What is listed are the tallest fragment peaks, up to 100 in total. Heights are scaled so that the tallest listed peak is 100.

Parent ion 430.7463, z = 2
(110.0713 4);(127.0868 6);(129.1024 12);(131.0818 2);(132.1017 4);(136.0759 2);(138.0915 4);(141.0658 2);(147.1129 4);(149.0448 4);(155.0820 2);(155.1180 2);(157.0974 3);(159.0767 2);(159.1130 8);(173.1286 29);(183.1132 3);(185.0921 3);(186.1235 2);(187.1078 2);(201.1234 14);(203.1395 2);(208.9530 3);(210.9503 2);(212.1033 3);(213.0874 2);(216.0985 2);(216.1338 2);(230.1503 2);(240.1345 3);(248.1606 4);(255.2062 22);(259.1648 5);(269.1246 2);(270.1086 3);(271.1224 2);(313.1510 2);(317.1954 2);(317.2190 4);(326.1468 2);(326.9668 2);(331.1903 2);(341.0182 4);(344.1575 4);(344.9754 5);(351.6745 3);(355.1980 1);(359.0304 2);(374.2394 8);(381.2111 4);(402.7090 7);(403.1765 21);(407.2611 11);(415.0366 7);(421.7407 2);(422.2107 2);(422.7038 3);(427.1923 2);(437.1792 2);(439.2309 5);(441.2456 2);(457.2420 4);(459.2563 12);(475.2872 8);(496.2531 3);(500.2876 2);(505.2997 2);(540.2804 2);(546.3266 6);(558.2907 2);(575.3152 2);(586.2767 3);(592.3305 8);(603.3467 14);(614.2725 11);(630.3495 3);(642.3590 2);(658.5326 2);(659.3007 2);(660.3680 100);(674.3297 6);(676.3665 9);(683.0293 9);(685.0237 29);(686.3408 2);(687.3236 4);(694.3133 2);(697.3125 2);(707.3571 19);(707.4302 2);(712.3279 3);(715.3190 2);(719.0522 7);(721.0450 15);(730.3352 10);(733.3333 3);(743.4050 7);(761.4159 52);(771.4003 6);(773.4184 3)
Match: VTGGATGIGK
Conf.: near certain, 99%
Mods: none; Calculated monoisotopic mass: 859.4763 Da; Precursor error: +2.0 ppm; Cleavages seen: 8 of 9; Protein: Peroxisomal trans-2-enoyl-CoA reductase (PECR, Q9BY49); Location: 23-32; Organism: Homo sapiens
Ion assignments: {"147.1129": "y1", "317.2190": "y3", "374.2394": "y4", "475.2872": "y5", "546.3266": "y6", "603.3467": "y7", "660.3680": "y8", "761.4159": "y9", "381.2111": "y9(2+)", "201.1234": "b2", "129.1024": "y1-H2O", "186.1235": "y2-H2O", "187.1078": "y2-NH3", "642.3590": "y8-H2O", "743.4050": "y9-H2O", "183.1132": "b2-H2O", "240.1345": "b3-H2O", "173.1286": "a2", "230.1503": "a3", "421.7407": "precursor-H2O(2+)", "216.0985": "internal TGG"}

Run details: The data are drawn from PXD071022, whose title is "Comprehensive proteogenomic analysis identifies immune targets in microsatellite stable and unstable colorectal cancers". The sample derives from Homo sapiens. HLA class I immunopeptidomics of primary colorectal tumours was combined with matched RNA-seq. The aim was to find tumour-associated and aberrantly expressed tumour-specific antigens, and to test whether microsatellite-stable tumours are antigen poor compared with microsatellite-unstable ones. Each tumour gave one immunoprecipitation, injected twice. Sample conditions: material: primary tumor tissue (colon); clinical group: colorectal adenocarcinoma; extract: HLA class I peptides (W6/32 immunoprecipitation). The experiment did not involve protease digestion of the sample. Instrument = Orbitrap Ascend.